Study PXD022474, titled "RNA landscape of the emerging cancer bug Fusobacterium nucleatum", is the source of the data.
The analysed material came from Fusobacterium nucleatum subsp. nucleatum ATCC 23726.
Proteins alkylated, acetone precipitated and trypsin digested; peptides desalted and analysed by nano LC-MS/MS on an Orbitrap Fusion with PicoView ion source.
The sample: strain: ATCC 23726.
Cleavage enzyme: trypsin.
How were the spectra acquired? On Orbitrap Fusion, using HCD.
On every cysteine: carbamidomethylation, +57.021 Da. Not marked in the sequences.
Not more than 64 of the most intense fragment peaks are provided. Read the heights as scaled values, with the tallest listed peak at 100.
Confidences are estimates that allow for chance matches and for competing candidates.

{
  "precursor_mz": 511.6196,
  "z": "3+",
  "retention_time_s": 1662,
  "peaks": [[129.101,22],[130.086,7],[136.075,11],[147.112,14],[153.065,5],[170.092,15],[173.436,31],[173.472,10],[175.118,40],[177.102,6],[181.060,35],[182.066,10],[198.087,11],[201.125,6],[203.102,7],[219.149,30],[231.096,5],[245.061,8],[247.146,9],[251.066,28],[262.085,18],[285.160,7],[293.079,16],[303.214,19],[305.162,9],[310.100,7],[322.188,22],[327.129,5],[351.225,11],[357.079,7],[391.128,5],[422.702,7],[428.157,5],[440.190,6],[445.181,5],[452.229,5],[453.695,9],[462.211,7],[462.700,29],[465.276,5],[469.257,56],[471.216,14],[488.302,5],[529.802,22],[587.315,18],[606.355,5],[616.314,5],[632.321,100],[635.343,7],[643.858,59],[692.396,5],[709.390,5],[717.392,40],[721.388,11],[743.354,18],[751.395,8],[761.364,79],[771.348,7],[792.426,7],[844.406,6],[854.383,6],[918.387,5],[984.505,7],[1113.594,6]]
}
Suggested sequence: VFLDEIDRIEKR (confident)
PTMs: none
Precursor mass error: +0.7 ppm
Explained intensity: 22%
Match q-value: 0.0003
Measured neutral mass: 1531.837 Da
Order taken from the database: V1-F2, I6-D7, R8-E10
Peak identities: 175.118 is y1, 303.214 is y2, 351.225 is y5^2, 465.276 is y7^2, 529.802 is y8^2, 587.315 is y9^2, 643.858 is y10^2, 247.146 is b2, 635.343 is y10-17^2, 219.149 is a2
Another precursor seems to contribute: NM(ox)EYFFR (2+), giving 262.085 is b2, 322.188 is y2, 391.128 is b3, 469.257 is y3, 632.321 is y4, 761.364 is y5